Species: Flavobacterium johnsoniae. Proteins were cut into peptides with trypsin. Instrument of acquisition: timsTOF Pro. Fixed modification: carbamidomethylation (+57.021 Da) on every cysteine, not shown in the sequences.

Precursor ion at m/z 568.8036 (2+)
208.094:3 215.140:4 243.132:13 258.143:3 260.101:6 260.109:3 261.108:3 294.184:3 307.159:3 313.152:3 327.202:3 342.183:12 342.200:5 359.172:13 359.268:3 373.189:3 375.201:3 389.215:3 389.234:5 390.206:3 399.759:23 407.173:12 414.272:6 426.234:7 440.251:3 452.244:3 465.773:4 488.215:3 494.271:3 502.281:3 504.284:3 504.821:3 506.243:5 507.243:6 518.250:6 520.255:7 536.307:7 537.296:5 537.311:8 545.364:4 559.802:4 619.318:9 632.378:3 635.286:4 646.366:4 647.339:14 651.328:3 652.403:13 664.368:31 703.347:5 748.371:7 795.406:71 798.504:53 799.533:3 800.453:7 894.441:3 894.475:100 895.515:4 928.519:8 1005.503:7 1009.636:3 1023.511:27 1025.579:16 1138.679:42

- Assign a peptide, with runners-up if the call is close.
  LEVMQFLEK
Assignment confidence: 99%

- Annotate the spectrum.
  {"215.140": "a2", "243.132": "b2", "258.143": "y2-18", "342.200": "b3", "359.172": "internal-VMQ", "389.215": "internal-QFL", "389.234": "y3", "407.173": "internal-MQF", "488.215": "internal-EVMQ", "506.243": "internal-VMQF", "520.255": "internal-MQFL", "536.307": "y4", "559.802": "p-18^2+", "646.366": "y5-18", "647.339": "y5-17", "664.368": "y5", "748.371": "b6", "795.406": "y6", "894.475": "y7", "1005.503": "y8-18", "1023.511": "y8"}